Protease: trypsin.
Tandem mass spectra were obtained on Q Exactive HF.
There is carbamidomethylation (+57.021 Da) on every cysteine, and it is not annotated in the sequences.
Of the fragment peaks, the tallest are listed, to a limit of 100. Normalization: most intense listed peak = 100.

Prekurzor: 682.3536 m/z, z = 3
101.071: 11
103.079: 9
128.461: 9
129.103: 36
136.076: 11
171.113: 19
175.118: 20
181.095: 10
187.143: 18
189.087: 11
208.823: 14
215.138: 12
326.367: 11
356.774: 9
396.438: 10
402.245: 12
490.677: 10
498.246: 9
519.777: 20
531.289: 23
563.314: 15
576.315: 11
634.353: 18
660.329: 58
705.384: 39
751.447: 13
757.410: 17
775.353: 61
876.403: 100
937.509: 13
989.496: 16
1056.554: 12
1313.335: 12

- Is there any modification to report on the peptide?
  No modifications to list.

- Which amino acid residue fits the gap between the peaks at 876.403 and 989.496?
  Gap of 113.093 observed, consistent with residue mass 113.084 for leucine or isoleucine (L/I).

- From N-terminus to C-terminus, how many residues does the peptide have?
  18 residues in total.

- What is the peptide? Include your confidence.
  LGIEKTDPTTLTDEEINR [high]

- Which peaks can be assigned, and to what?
  * 171.113 = b2
* 175.118 = y1
* 187.143 = internal TL-CO
* 215.138 = internal TL
* 402.245 = y3
* 519.777 = b10-H2O^2
* 531.289 = y4
* 576.315 = b11-H2O^2
* 660.329 = y5
* 757.410 = b7
* 775.353 = y6
* 876.403 = y7
* 989.496 = y8
* 1056.554 = b10

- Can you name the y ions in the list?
  y1, y3, y4, y5, y6, y7 and y8.

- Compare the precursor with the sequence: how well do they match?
  Theoretical m/z = 682.3514, thus error = +3.2 ppm.

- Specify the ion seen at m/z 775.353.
  m/z 775.353 is assigned as y6, that is, the last 6 residues (DEEINR), charge 1+.